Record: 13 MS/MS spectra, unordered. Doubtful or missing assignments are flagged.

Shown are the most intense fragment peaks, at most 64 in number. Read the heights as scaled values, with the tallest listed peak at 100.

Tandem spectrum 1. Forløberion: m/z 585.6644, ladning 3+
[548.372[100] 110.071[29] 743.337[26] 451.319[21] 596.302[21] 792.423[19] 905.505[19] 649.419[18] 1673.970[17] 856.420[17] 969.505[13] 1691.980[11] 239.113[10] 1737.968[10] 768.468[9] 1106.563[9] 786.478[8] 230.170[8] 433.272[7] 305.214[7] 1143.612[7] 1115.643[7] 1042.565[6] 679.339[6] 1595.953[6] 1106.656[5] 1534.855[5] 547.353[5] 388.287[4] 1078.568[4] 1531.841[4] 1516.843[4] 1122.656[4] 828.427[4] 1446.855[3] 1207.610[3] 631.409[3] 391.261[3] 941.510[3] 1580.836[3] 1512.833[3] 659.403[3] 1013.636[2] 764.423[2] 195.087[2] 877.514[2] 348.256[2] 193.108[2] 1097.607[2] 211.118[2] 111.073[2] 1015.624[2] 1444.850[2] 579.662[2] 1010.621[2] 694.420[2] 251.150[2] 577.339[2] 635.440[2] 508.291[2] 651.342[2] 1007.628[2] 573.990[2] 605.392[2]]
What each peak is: y1 +K[+304.2071] at 451.32; y2 +P at 548.37; y3 +T at 649.42; y4 +H at 786.48; b1 +[+304.2071]-Q at 433.27; b2 +M[+31.9898] at 596.30; b3 +M[+15.9949] at 743.34; b4 +L at 856.42; b5 +I at 969.51; b6 +H at 1106.56; b7 +T at 1207.61; y3-H2O at 631.41; y4-H2O at 768.47; b3-CH4SO at 679.34; b4-CH4SO at 792.42; b5-CH4SO at 905.51; b6-CH4SO at 1042.57; b7-CH4SO at 1143.61; a4 at 828.43; a5 at 941.51; a6 at 1078.57; parent-H2O(3+) at 579.66; int HT-CO at 211.12; int HT at 239.11; int IH at 251.15; imm(H) at 110.07; whole tag at 305.21; imm(H) 13C at 111.07
Best match: [+304.2071]-QM[+31.9898]M[+15.9949]LIHTPK[+304.2071] (prob. 90%)

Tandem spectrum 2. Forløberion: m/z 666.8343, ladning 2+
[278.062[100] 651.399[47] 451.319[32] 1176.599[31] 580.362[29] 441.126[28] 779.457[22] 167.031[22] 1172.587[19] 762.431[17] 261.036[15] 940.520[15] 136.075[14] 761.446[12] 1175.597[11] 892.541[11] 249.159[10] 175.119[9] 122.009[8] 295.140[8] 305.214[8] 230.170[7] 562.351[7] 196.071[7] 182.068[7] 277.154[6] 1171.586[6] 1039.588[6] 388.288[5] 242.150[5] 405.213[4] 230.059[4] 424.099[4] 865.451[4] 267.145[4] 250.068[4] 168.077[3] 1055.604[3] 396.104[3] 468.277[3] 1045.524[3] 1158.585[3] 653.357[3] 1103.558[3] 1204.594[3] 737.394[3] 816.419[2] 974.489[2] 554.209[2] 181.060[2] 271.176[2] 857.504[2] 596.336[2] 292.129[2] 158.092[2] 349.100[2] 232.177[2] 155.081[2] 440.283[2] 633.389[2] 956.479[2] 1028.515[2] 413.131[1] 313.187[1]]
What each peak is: y1 +K[+304.2071] at 451.32; y2 +E at 580.36; y3 +A at 651.40; y4 +Q at 779.46; y5 +L at 892.54; y6 +Y at 1055.60; b2 +C[+45.9877]Q at 278.06; b3 +Y at 441.13; b4 +L at 554.21; y2-H2O at 562.35; y3-H2O at 633.39; y4-H2O at 761.45; y4-NH3 at 762.43; b2-NH3 at 261.04; b3-NH3 at 424.10; a1 at 122.01; a2 at 250.07; a3 at 413.13; int LQ at 242.15; int YL-CO at 249.16; int YL at 277.15; int QY at 292.13; int LQA at 313.19; int QYL at 405.21; imm(Y) at 136.08; whole tag at 305.21
Best match: C[+45.9877]QYLQAEK[+304.2071] (prob. 90%)
Source protein: Myosin-9 (Myh9, Q8VDD5)

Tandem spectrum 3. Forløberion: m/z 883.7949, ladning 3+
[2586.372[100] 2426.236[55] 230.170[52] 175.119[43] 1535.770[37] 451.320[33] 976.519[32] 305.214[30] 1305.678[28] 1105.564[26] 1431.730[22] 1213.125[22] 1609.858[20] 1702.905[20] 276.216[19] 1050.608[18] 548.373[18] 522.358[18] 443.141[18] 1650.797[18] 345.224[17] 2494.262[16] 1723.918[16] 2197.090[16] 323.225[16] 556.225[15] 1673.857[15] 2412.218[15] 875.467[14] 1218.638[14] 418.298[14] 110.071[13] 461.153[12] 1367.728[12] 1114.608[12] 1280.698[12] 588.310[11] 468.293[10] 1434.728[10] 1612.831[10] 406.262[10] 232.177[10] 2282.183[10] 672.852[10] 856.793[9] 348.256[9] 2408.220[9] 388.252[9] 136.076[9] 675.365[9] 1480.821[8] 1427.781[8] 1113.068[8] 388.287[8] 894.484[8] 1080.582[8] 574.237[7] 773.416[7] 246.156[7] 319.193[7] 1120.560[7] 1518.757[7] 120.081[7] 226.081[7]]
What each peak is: y1 +R at 175.12; y2 +A at 246.16; y3 +V at 345.22; y5 +NE at 588.31; y8 +IFQ at 976.52; y9 +E at 1105.56; y10 +L at 1218.64; y11 +S at 1305.68; y12 +E at 1434.73; y13 +T at 1535.77; y14 +D at 1650.80; b4 at 1114.61; b6(2+) +TE at 672.85; b7 +S at 1431.73; b9 +LE at 1673.86; y13-NH3 at 1518.76; b4-CH4SO at 1050.61; b6-CH4SO at 1280.70; b7-CH4SO at 1367.73; b8-CH4SO at 1480.82; b9-CH4SO at 1609.86; int DDTE at 461.15; imm(F) at 120.08; whole tag at 305.21
Best match: [+304.2071]-M[+15.9949]K[+304.2071]DDTESLEIFQNEVAR (prob. 99%)
Source protein: Endoplasmic reticulum resident protein 44 (Erp44, Q9D1Q6)

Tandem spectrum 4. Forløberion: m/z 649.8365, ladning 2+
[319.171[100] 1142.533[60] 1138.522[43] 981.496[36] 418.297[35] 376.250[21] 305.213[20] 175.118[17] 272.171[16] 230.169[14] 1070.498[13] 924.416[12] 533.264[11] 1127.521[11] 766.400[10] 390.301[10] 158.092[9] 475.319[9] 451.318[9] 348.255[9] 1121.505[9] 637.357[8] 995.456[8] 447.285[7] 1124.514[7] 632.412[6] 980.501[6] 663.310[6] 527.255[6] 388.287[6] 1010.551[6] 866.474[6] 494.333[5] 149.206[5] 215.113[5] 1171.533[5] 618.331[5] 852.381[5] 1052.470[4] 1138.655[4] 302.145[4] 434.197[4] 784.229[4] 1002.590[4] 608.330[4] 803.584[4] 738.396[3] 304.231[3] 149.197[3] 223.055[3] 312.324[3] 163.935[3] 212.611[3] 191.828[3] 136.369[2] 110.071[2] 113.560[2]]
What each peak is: y1 +R at 175.12; y3 +SG at 319.17; y4 +D at 434.20; y5 +V at 533.26; y7 +W[+3.9949]E at 852.38; b1 +[+304.2071]-A at 376.25; b2 +A at 447.29; b3 +W[+3.9949] at 637.36; b4 +E at 766.40; b6 +VD at 980.50; y1-NH3 at 158.09; y2-NH3 at 215.11; y3-NH3 at 302.15; a1 at 348.26; whole tag at 305.21
Best match: [+304.2071]-AAW[+3.9949]EVDSGR (prob. 90%)
Source protein: Medium-chain specific acyl-CoA dehydrogenase, mitochondrial (Acadm, P45952)

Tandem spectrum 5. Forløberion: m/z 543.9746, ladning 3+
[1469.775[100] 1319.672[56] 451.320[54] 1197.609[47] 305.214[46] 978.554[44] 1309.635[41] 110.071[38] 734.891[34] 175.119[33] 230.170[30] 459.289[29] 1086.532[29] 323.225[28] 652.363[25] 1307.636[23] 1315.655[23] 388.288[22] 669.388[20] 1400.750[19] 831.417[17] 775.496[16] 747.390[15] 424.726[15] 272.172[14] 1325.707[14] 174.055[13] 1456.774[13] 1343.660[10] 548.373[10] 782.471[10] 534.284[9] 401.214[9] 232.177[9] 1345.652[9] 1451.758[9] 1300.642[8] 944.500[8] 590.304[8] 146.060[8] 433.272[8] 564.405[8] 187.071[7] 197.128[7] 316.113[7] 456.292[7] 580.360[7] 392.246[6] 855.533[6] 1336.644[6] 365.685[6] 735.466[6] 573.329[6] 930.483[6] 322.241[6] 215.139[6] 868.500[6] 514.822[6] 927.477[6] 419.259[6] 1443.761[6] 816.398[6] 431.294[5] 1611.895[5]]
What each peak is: y1 +K[+304.2071] at 451.32; y2 +W[+31.9898] at 669.39; y3 +L at 782.47; b4(2+) at 424.73; b6(2+) +LW[+31.9898] at 590.30; y2-NH3 at 652.36; b2-NH3 at 573.33; b4-NH3 at 831.42; b5-NH3 at 944.50; whole tag at 305.21
Best match: [+304.2071]-EREELW[+31.9898]K[+304.2071] (prob. 40%)

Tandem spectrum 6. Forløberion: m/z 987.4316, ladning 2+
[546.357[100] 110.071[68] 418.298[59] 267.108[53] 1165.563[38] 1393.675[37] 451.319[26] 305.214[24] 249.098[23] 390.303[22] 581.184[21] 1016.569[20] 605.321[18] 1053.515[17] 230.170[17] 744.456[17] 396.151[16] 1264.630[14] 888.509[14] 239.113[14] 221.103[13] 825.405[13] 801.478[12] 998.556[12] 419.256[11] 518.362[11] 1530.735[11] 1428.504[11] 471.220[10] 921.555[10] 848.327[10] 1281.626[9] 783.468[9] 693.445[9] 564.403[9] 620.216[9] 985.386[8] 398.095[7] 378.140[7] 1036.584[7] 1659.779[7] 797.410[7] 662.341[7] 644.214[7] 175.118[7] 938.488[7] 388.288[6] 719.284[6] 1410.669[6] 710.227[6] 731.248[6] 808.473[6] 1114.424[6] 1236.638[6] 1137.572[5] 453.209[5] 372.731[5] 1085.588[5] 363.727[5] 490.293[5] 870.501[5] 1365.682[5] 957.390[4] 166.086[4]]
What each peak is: y1 +F at 166.09; y4 +HEC[+45.9877] at 581.18; y5 +E at 710.23; y12 at 1428.50; b1 +[+304.2071]-L at 418.30; b2 +Q at 546.36; b4 +PT at 744.46; b5 +G at 801.48; b6 +S at 888.51; b7 +Q at 1016.57; b8 +C[+45.9877] at 1165.56; b9 +V at 1264.63; b10 +E at 1393.68; b11 +H at 1530.74; b12 +E at 1659.78; b5-H2O at 783.47; b6-H2O at 870.50; b7-H2O at 998.56; a1 at 390.30; a2 at 518.36; a8 at 1137.57; a9 at 1236.64; a10 at 1365.68; int EH-CO at 239.11; int EH-H2O at 249.10; int EH at 267.11; int EHE-H2O at 378.14; int EHE at 396.15; int PTGSQ at 471.22; int PTGSQC[+45.9877] at 620.22; imm(H) at 110.07; whole tag at 305.21
Best match: [+304.2071]-LQPTGSQC[+45.9877]VEHEC[+45.9877]F (prob. 90%)

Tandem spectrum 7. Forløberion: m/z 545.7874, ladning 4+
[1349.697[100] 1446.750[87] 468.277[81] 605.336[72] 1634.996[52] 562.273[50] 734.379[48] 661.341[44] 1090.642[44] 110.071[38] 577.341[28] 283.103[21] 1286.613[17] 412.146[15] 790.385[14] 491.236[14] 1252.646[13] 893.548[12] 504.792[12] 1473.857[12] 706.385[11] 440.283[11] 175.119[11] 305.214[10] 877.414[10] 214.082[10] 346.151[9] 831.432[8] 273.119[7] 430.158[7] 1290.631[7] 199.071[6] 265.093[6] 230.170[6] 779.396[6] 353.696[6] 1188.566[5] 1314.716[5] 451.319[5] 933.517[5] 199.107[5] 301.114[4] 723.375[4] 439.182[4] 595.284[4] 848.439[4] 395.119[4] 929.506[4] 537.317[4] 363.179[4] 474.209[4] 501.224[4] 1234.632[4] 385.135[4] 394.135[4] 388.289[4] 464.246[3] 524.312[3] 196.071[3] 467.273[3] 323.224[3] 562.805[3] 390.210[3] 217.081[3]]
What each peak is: y1 +R at 175.12; y3 +SQ at 390.21; y5 +K[+304.2071]A at 893.55; y6(2+) +D at 504.79; y8 +ED at 1252.65; y9 +P at 1349.70; y10 +P at 1446.75; b1 +[+304.2071]-Y at 468.28; b2 +H at 605.34; b3 +E at 734.38; b4 +P at 831.43; y8-H2O at 1234.63; y11-H2O(2+) at 779.40; a1 at 440.28; a2 at 577.34; a3 at 706.39; int PPED at 439.18; imm(H) at 110.07; whole tag at 305.21
Best match: [+304.2071]-YHEPPEDDK[+304.2071]ASQR (prob. 99%)
Source protein: Calsequestrin-1 (Casq1, O09165)

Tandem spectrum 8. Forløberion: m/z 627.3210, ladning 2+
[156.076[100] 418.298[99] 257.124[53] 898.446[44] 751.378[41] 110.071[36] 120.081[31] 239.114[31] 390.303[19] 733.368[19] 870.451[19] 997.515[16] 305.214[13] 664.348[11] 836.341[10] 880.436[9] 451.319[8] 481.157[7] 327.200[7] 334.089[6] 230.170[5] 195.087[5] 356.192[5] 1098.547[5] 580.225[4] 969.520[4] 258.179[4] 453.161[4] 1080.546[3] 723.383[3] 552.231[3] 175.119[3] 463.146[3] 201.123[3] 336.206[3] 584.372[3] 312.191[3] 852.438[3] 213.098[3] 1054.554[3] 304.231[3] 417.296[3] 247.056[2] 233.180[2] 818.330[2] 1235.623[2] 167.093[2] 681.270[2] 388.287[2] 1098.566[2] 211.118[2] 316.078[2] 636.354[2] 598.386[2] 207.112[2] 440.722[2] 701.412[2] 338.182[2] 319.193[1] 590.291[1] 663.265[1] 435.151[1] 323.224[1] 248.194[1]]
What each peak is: y1 +H at 156.08; y2 +T at 257.12; y3 +V at 356.19; y5 +SF at 590.29; y7 +PC[+45.9877] at 836.34; b1 +[+304.2071]-L at 418.30; b3 +PC[+45.9877] at 664.35; b4 +S at 751.38; b5 +F at 898.45; b6 +V at 997.52; b7 +T at 1098.57; y2-H2O at 239.11; y3-H2O at 338.18; y7-H2O at 818.33; b4-H2O at 733.37; b5-H2O at 880.44; b7-H2O at 1080.55; a1 at 390.30; a3 at 636.35; a4 at 723.38; a5 at 870.45; a6 at 969.52; int VT at 201.12; int PC[+45.9877] at 247.06; int PC[+45.9877]S-H2O at 316.08; int PC[+45.9877]S at 334.09; int PC[+45.9877]SF at 481.16; int PC[+45.9877]SFV at 580.23; int PC[+45.9877]SFVT at 681.27; imm(H) at 110.07; imm(F) at 120.08; whole tag at 305.21
Best match: [+304.2071]-LPC[+45.9877]SFVTH (prob. 85%)

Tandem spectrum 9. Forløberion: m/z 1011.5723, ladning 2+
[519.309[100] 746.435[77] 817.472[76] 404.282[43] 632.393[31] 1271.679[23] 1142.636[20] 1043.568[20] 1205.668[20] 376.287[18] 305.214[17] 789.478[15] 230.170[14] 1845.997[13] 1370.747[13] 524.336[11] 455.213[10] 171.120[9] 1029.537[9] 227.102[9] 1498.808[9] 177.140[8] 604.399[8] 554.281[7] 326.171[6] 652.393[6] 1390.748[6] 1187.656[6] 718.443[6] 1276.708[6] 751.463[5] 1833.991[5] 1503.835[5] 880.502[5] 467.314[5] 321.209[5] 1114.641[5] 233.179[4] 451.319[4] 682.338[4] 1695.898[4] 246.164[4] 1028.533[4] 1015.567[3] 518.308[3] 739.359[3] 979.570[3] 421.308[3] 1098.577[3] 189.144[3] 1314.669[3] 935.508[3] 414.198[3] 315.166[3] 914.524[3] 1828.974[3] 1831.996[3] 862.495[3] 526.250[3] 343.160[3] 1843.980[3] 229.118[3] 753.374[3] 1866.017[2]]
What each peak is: none
Best match: unassigned

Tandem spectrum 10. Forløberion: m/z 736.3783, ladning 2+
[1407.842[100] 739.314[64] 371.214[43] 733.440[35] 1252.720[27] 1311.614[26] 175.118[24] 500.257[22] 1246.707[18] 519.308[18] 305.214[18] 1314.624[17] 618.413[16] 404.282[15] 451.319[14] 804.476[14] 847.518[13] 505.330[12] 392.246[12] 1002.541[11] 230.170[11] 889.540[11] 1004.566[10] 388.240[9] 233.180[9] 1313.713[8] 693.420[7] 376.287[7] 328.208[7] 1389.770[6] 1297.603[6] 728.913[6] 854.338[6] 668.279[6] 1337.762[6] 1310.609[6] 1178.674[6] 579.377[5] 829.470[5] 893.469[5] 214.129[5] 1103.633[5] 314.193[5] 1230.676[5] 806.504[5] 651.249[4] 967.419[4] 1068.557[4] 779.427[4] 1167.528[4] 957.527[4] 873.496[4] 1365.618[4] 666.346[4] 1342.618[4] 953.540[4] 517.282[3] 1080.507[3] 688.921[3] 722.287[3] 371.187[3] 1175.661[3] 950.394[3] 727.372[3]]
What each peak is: y1 +R at 175.12; y3 +GR at 388.24; y4 +E at 517.28; y5 +C[+47.9847] at 668.28; y6 +A at 739.31; y7 +D at 854.34; y8 +L at 967.42; y9 +L at 1080.51; b1 +[+304.2071]-S at 392.25; b2 +L at 505.33; b3 +L at 618.41; b4 +D at 733.44; b5 +A at 804.48; y2-NH3 at 314.19; y3-NH3 at 371.21; y4-NH3 at 500.26; y5-NH3 at 651.25; y6-NH3 at 722.29; y8-NH3 at 950.39; parent-H2O(2+) at 727.37; whole tag at 305.21
Best match: [+304.2071]-SLLDAC[+47.9847]EGRR (prob. 40%)

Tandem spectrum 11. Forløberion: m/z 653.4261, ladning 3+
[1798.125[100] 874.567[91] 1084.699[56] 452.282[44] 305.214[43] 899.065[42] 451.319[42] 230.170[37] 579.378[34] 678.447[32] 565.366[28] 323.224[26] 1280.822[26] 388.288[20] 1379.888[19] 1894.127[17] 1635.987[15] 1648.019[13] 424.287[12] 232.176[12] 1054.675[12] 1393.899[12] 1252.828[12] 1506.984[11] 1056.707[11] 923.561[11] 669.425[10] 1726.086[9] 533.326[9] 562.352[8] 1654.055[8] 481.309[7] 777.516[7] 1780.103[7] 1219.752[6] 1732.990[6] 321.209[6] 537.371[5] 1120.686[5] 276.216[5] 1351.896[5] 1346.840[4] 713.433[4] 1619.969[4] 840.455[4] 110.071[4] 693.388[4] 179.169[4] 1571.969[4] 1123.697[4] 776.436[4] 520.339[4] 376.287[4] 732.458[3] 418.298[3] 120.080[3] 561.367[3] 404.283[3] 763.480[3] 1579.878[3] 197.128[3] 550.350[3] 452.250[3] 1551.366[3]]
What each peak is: y1 +K[+304.2071] at 451.32; y2 +Q at 579.38; y3 +V at 678.45; y4 +V at 777.52; y5 +P at 874.57; y7 +SK[+304.2071] at 1393.90; y8 +I at 1506.98; b1 +[+304.2071]-F at 452.28; b2 +I at 565.37; b4 +SK[+304.2071] at 1084.70; b6 +PV at 1280.82; b7 +V at 1379.89; y2-H2O at 561.37; y2-NH3 at 562.35; a1 at 424.29; a2 at 537.37; a4 at 1056.71; a6 at 1252.83; a7 at 1351.90; int PV at 197.13; int SK[+304.2071] at 520.34; imm(F) at 120.08; whole tag at 305.21
Best match: [+304.2071]-FISK[+304.2071]PVVQK[+304.2071] (prob. 99%)
Source protein: Titin (Ttn, A2ASS6)

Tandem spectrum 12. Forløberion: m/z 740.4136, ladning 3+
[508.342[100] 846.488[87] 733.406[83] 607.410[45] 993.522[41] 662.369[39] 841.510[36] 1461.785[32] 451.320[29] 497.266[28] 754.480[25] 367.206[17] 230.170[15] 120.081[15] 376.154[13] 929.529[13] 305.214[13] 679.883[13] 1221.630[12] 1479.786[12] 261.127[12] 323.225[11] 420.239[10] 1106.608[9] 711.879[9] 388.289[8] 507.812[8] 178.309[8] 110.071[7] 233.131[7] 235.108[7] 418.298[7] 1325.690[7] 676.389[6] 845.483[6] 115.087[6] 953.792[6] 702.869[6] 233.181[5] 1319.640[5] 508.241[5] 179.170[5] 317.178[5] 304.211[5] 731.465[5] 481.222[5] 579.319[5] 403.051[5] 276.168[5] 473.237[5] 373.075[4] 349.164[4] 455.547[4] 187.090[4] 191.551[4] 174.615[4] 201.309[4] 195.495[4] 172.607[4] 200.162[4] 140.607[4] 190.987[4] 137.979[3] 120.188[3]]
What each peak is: y1 +K[+304.2071] at 451.32; y2 +G at 508.34; y3 +V at 607.41; y3(2+) at 304.21; y4 +F at 754.48; y5 +S at 841.51; b1 +[+304.2071]-D at 420.24; b3 +LE at 662.37; b4 +A at 733.41; b5 +L at 846.49; b6 +M[+15.9949] at 993.52; b7 +L at 1106.61; b8 +D at 1221.63; b6-CH4SO at 929.53; int LM[+15.9949]-CO at 233.13; int SF at 235.11; int LM[+15.9949] at 261.13; int M[+15.9949]LD at 376.15; imm(F) at 120.08; whole tag at 305.21
Best match: [+304.2071]-DLEALM[+15.9949]LDRSFVGK[+304.2071] at M+1 (prob. 90%)
Source protein: Phosphoglucomutase-1 (Pgm1, Q9D0F9)

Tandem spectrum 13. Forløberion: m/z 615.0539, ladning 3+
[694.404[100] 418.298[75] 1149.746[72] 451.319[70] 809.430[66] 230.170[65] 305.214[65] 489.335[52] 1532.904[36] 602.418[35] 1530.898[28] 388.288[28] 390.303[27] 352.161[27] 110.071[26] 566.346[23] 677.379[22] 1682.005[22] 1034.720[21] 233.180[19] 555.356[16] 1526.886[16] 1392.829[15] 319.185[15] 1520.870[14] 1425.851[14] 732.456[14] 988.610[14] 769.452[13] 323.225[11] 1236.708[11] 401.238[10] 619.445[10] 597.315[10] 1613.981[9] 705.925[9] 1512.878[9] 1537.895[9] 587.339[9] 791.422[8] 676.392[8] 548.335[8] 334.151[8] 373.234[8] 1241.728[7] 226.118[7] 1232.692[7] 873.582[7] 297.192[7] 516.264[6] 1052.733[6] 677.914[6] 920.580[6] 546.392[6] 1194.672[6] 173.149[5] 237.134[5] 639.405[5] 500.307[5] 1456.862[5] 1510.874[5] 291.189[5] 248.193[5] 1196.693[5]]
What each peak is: y1 +K[+304.2071] at 451.32; y2 +D at 566.35; y3 +Q at 694.40; y4 +N[+0.9840] at 809.43; y5 +K[+304.2071] at 1241.73; y6(2+) +L at 677.91; y7 +A at 1425.85; b1 +[+304.2071]-L at 418.30; b2 +A at 489.34; b3 +L at 602.42; b4 +K[+304.2071] at 1034.72; b5 +N[+0.9840] at 1149.75; b6(2+) +Q at 639.41; b7 +D at 1392.83; y2-H2O at 548.34; y3-H2O at 676.39; y3-NH3 at 677.38; y4-H2O at 791.42; a1 at 390.30; int LK[+304.2071] at 546.39; int ALK[+304.2071]N[+0.9840] at 732.46; whole tag at 305.21
Best match: [+304.2071]-LALK[+304.2071]N[+0.9840]QDK[+304.2071] (prob. 99%)
Source protein: Serine (or cysteine) peptidase inhibitor, clade A, member 3K (Serpina3k, A0A0R4J0I1)

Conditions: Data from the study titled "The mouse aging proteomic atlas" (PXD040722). Sample origin: Mus musculus. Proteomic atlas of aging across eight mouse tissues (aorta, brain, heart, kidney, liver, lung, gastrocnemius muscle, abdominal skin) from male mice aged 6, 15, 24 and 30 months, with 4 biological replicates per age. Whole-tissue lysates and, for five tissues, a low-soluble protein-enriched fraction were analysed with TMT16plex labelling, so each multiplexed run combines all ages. The proteins underwent trypsin digestion. The peptides were measured on Orbitrap Fusion Lumos.